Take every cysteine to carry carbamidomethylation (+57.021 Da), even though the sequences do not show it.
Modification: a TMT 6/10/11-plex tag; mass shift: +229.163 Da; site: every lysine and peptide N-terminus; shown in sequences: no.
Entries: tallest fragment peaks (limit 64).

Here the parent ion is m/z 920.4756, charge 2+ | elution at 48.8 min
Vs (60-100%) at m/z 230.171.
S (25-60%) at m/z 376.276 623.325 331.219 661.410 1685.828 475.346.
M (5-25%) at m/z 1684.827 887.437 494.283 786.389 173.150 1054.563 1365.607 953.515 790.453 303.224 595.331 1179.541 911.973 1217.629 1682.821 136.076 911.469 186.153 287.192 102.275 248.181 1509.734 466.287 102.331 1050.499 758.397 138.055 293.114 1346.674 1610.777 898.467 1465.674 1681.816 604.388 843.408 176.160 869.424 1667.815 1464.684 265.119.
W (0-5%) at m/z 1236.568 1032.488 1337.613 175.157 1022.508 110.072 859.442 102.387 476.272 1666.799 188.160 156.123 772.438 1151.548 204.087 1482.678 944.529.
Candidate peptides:
- TYEYTYEGEVK (99%)
Formula: C79[13C]8H128N14[15N]2O27; Cleavages seen: 10 of 10; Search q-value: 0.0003; Protein match: Vitellogenin 3, phosvitinless (vtg3, A0A669BEG9); Measured neutral mass: 1838.937 Da
Peak annotations: 230.171 tag ion | 376.276 y_1 | 623.325 b_3 | 331.219 b_1 | 661.410 y_4 | 475.346 y_2 | 887.437 b_5 | 494.283 b_2 | 786.389 b_4 | 1054.563 y_7 | 1365.607 b_9 | 953.515 y_6 | 790.453 y_5 | 303.224 a_1 | 595.331 a_3 | 1179.541 b_7 | 911.973 prec-H2O 2+ 13C | 1217.629 y_8 | 136.076 Imm-Y | 911.469 prec-H2O 2+ | 1509.734 y_10 | 466.287 a_2 | 1050.499 b_6 | 758.397 a_4 | 293.114 internal YE | 1346.674 y_9 | 604.388 y_3 | 869.424 b_5-H2O | 1464.684 b_10 | 265.119 internal YT | 1236.568 b_8 | 1032.488 b_6-H2O | 1337.613 a_9 | 1022.508 a_6 | 859.442 a_5 | 476.272 b_2-H2O | 772.438 y_5-H2O | 1151.548 a_7

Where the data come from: The sample analysed here came from Oreochromis niloticus niloticus. The sample: fraction: 5. Digest: trypsin. Note that the data were acquired on Q Exactive with HCD fragmentation.